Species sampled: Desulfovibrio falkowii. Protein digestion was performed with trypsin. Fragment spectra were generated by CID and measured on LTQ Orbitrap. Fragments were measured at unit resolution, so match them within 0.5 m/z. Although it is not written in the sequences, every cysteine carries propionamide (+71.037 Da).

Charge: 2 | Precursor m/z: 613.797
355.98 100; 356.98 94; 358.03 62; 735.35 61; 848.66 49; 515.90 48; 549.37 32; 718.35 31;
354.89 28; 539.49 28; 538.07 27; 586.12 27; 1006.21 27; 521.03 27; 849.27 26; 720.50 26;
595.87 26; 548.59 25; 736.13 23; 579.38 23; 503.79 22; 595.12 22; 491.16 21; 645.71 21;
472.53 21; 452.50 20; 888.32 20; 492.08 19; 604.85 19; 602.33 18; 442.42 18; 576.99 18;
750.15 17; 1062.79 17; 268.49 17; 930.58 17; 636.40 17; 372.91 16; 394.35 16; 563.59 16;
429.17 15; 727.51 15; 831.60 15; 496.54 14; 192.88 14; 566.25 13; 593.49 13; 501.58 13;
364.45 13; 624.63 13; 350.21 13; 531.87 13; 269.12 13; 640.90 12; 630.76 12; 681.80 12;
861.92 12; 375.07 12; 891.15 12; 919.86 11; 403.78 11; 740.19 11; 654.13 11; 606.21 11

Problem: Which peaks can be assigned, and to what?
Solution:
491.16  y4
735.35  y6 +ML
1006.21  y9 +DGV
503.79  y9++
849.27  b8
375.07  b4-H2O
888.32  b9-H2O
192.88  a2
604.85  precursor-H2O++

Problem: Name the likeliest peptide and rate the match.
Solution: GYDGVMLLGCK
Certainty: confident, 99%
Also possible: none in contention

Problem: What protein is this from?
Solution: Hydrogenase iron-sulfur subunit (Defa_00590, A0ABQ0E4F5), residues 674 to 684.

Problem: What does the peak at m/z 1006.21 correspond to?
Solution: m/z 1006.21 is due to y9, that is, the last 9 residues (DGVMLLGCK), charge 1+.

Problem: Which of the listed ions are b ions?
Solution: b8.

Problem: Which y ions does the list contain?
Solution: y4, y6 and y9.